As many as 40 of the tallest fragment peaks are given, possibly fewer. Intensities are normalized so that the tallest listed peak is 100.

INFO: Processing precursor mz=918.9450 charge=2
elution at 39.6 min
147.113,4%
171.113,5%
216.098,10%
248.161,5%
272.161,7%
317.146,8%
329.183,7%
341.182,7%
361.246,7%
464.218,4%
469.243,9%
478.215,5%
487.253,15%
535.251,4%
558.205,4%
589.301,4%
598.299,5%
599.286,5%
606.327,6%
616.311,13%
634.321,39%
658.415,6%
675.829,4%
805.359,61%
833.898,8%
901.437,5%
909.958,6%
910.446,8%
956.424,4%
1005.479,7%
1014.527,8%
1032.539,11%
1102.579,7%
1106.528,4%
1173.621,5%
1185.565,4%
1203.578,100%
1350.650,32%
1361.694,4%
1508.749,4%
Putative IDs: {"AVTSQFPTSLPTEDDTK": "90%"}
Intensity explained: 84%; Cleavages seen: 10 of 16; Source protein: Plexin domain-containing protein 2 (PLXDC2, Q6UX71); Location: 412-428; Order not fixed by the main ion series: A1-V2, S4-Q5, S9-L10, P11-E13
Fragment assignments: 147.113 is y1, 171.113 is b2, 216.098 is int. SQ, 248.161 is y2, 272.161 is b3, 317.146 is int. TSQ, 341.182 is b4-H2O, 464.218 is int. TSQF, 469.243 is b5-H2O, 478.215 is y4, 487.253 is b5, 558.205 is int. PTEDD, 606.327 is a6, 616.311 is b6-H2O, 634.321 is b6, 675.829 is y12 2+, 805.359 is y7, 833.898 is y15 2+, 901.437 is b9-H2O, 1005.479 is y9, 1014.527 is b10-H2O, 1032.539 is b10, 1106.528 is y10, 1185.565 is y11-H2O, 1203.578 is y11, 1350.650 is y12

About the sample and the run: Species sampled: Homo sapiens. Proteins were subjected to digestion with trypsin. Fragmentation | HCD.